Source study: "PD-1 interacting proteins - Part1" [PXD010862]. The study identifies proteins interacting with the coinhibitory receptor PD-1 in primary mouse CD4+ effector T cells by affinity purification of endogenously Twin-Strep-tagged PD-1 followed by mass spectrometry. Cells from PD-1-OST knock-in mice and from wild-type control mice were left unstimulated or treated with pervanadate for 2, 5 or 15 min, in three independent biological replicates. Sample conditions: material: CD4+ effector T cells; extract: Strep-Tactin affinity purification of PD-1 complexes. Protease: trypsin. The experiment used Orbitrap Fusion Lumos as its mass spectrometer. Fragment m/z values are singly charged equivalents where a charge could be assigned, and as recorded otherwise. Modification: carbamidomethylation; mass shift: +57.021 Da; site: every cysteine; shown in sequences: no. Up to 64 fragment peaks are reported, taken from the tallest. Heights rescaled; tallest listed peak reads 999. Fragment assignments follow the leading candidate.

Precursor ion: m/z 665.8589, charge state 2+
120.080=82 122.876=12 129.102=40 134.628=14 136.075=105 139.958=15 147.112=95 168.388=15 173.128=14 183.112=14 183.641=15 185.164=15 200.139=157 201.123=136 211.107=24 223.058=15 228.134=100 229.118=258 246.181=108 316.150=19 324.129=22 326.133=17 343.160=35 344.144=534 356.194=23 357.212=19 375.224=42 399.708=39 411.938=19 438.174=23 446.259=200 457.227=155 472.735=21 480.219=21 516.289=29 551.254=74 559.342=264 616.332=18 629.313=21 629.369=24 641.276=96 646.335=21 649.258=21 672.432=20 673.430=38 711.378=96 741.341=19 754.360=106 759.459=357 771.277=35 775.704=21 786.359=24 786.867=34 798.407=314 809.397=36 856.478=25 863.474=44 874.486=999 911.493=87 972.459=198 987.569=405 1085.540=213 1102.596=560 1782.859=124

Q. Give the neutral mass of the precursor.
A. 1329.703 Da, calculated as (m/z − 1.00728) × 2.

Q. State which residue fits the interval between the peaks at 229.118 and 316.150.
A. The interval measures 87.032 and matches serine (S), residue mass 87.032.

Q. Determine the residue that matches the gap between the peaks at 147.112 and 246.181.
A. Difference 99.069, in line with valine (V) (residue mass 99.068).

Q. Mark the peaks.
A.
147.112 y1+
246.181 y2+
1102.596 y9+
229.118 b2+
316.150 b3+
972.459 b8+
1085.540 b9+
129.102 y1-H2O+
211.107 b2-H2O+
201.123 a2+
457.227 int. YHR
136.075 imm Y

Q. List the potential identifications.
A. IDSAYHRELVK
Certainty: 95%
Not ruled out: -

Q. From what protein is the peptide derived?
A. tRNA methyltransferase 10 homolog C (Trmt10c, Q3UFY8), residues 245 to 255.

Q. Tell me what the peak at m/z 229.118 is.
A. The ion b2+ gives the peak at m/z 229.118; it corresponds to the first 2 residues (ID), charge 1+.

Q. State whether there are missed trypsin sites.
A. The chain stayed uncut after R7, which makes 1.

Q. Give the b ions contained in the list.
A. b2, b3, b8 and b9.